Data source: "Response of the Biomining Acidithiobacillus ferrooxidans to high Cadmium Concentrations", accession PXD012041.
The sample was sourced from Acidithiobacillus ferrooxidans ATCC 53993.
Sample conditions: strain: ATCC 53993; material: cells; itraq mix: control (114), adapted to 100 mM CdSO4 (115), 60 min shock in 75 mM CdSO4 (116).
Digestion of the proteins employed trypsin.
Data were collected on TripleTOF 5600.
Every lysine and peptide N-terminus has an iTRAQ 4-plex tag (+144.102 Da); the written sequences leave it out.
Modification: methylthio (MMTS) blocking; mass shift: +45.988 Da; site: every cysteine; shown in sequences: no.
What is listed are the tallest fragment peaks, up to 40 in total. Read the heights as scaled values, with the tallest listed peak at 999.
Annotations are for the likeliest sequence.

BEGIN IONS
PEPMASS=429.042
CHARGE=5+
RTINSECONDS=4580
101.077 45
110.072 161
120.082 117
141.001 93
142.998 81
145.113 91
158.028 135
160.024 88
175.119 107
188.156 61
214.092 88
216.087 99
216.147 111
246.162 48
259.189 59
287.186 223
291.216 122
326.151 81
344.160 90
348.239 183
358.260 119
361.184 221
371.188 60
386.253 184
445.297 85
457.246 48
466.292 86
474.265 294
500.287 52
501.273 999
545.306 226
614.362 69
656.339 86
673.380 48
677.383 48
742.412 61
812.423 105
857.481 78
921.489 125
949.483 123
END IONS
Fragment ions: Imm-H (110.072), Imm-F (120.082), y1 (291.216), y2 (348.239), b3 (466.292), b7 (812.423), a8 (921.489), b8 (949.483)
ID: LAHAM[Oxidation]GAHVVLFTTSPGK (90%)
PTMs: oxidation on M5
Cleavages seen: 5 of 17
Observed mass: 2140.174 Da
Stretches of unproven order: L1-H3, A4-A7, V9-P16